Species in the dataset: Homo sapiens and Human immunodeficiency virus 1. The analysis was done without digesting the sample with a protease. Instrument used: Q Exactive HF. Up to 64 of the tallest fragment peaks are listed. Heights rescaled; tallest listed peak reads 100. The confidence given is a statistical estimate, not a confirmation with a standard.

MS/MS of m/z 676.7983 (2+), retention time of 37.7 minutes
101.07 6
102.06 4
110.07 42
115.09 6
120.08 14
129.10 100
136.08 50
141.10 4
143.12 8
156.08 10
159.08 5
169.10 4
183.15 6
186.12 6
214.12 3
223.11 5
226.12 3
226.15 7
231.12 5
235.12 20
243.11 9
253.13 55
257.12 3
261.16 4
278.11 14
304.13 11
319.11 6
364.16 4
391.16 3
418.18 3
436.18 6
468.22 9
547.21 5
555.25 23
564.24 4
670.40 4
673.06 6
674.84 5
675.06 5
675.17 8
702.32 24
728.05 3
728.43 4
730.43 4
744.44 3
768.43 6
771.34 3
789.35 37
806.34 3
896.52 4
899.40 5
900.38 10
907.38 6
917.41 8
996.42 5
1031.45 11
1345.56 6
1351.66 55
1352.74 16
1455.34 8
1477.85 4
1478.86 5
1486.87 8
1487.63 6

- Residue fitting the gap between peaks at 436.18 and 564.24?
  Difference 128.06, in line with glutamine (Q) (residue mass 128.06).

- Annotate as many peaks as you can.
  101.07 -> imm. Q, 110.07 -> imm. H, 120.08 -> imm. F, 136.08 -> imm. Y, 156.08 -> y1, 159.08 -> b2, 226.12 -> int QP, 235.12 -> y2-H2O, 243.11 -> int NQ, 253.13 -> y2, 278.11 -> int YN, 304.13 -> b3-H2O, 364.16 -> y3-NH3, 436.18 -> b4, 468.22 -> y4, 547.21 -> b5-NH3, 555.25 -> y5, 564.24 -> b5, 702.32 -> y6, 771.34 -> y7-H2O, 789.35 -> y7, 899.40 -> y8-H2O, 900.38 -> y8-NH3, 917.41 -> y8, 1031.45 -> y9

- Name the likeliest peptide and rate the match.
  ASYNQSFSSQPH, 0.99

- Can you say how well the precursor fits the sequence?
  Theoretical m/z = 676.7969, thus error = +2.0 ppm.

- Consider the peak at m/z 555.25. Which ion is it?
  The ion at m/z 555.25 is y5, corresponding to the last 5 residues (SSQPH), charge 1+.

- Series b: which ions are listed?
  b2, b4 and b5.